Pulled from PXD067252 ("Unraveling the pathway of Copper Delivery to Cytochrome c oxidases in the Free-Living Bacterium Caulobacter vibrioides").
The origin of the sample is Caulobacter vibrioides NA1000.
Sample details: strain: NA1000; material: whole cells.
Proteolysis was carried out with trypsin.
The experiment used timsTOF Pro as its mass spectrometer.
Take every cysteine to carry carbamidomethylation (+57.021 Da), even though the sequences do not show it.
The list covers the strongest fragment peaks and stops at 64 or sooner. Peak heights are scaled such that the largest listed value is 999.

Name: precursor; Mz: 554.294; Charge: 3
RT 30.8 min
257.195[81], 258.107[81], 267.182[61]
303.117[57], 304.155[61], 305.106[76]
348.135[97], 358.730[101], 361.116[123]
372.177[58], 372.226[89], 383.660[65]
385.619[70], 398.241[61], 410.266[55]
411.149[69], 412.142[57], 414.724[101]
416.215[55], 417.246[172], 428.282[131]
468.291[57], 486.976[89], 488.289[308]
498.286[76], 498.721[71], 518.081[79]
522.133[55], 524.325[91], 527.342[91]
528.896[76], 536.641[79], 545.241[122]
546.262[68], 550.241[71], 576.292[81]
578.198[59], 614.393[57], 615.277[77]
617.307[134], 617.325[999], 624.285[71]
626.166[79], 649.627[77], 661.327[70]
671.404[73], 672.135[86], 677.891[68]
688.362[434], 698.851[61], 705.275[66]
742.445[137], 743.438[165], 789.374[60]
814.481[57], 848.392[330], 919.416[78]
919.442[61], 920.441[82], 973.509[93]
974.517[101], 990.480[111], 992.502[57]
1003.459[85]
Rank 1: KVSLVSGAACAEALER (very high, 99%)
Monoisotopic mass: 1659.8614 Da | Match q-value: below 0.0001 | Protein match: D-alanine--D-alanine ligase (ddl, Q9A5A9) | Position in protein: 28-43 | Measured neutral mass: 1659.860 Da
Interpreted peaks: CAE internal 361.116; b9-H2O^2+ 398.241; y3 417.246; b4 428.282; y4 488.289; b6 614.393; y12^2+ 617.307; y5 617.325; b7 671.404; y6 688.362; b8 742.445; y7 848.392; y8 919.442; b10 973.509; b10 isotope 974.517; y9 990.480